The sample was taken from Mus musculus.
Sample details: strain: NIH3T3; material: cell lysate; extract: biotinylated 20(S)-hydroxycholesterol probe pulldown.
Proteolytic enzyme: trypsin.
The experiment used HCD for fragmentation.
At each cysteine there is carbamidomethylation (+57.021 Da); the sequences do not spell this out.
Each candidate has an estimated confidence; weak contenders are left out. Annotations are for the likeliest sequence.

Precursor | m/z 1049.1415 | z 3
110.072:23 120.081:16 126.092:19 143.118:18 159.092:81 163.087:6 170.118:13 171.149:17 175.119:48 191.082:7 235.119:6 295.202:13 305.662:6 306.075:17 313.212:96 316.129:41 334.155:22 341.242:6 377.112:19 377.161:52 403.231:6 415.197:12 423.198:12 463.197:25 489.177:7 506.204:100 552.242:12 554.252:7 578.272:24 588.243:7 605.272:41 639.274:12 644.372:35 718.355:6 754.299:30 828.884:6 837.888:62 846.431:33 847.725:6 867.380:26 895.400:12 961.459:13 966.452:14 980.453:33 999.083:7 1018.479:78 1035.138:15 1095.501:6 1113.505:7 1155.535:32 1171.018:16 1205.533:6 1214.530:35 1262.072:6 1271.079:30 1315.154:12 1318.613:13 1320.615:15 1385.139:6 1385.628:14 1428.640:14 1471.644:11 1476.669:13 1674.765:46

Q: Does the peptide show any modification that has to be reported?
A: Reportable modification: yes; carbamylation on the N-terminus.

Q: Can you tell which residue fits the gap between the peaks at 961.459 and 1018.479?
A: That is a gap of 57.020, so it matches glycine (G) (residue mass 57.021).

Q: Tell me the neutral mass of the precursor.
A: By the relation M = (m/z − 1.00728) × 3, M is 3144.403 Da.

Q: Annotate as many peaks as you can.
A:
m/z 175.119: y1 +R
m/z 403.231: y3 +LD
m/z 644.372: y5 +LQ
m/z 846.431: y7 +SD
m/z 961.459: y8 +D
m/z 1018.479: y9 +G
m/z 1155.535: y10 +H
m/z 578.272: y10²⁺
m/z 1318.613: y11 +Y
m/z 1476.669: y13 +GT
m/z 1674.765: y15 +PT
m/z 837.888: y15²⁺
m/z 895.400: y16²⁺ +D
m/z 980.453: y18²⁺ +GI
m/z 1113.505: y20²⁺ +EH
m/z 1171.018: y21²⁺ +D
m/z 1214.530: y22²⁺ +S
m/z 1271.079: y23²⁺ +I
m/z 1320.615: y24²⁺ +V
m/z 1385.139: y25²⁺ +E
m/z 191.082: b1 +(carb)-F
m/z 377.161: b2 +W
m/z 506.204: b3 +E
m/z 605.272: b4 +V
m/z 718.355: b5 +I
m/z 1471.644: b12
m/z 1428.640: b25²⁺
m/z 828.884: y15-H2O²⁺
m/z 1205.533: y22-H2O²⁺
m/z 1262.072: y23-H2O²⁺
m/z 163.087: a1
m/z 316.129: internal WE
m/z 415.197: internal WEV
m/z 423.198: internal HGID
m/z 110.072: immonium H
m/z 120.081: immonium F
m/z 159.092: immonium W

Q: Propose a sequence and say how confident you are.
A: (carb)-FWEVISDEHGIDPTGTYHGDSDLQLDR
Certainty: 0.85

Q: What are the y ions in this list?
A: y1, y3, y5, y7, y8, y9, y10, y11, y13, y15, y16, y18, y20, y21, y22, y23, y24 and y25.

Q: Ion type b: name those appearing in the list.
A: b1, b2, b3, b4, b5, b12 and b25.

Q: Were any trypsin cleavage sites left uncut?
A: Count: 0.